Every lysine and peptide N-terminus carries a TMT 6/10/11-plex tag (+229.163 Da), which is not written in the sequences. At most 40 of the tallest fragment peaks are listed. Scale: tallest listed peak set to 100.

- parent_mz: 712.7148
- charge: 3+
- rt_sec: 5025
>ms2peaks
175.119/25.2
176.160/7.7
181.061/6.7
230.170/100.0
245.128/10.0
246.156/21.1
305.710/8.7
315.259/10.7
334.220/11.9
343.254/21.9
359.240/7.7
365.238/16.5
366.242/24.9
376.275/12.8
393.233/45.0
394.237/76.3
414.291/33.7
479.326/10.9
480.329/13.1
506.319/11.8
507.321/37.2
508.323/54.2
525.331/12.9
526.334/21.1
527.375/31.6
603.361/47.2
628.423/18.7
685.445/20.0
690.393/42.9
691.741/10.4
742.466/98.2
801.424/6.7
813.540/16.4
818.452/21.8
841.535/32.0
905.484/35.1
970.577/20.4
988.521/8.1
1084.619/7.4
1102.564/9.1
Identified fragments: 175.119 y1, 230.170 tag ion, 245.128 int(PF), 246.156 y2, 315.259 a1, 343.254 b1, 359.240 y3, 414.291 b2, 527.375 b3, 603.361 y5, 628.423 b4, 685.445 b5, 690.393 y6, 742.466 b6, 801.424 y7-NH3, 813.540 a7, 818.452 y7, 841.535 b7, 905.484 y8, 970.577 b8, 988.521 y9-CH4SO, 1084.619 b9, 1102.564 y10-CH4SO
Peptide matches:
- IALTGGVENM[Oxidation]SQSPFIAR (high, 99%)
Formula: C90[13C]4H155N24[15N]O29S
Calculated monoisotopic mass: 2135.1248 Da
Precursor mass error: -1.0 ppm
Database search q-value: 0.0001
Protein match: HL08109p (Acaa, Q9VL70)
Organism: Drosophila melanogaster
Measured neutral mass: 2135.123 Da

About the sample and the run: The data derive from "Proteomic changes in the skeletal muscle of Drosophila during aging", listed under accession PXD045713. Biological source: Drosophila melanogaster. Enzyme: trypsin. Tandem mass spectra were obtained on Orbitrap Fusion by means of HCD fragmentation.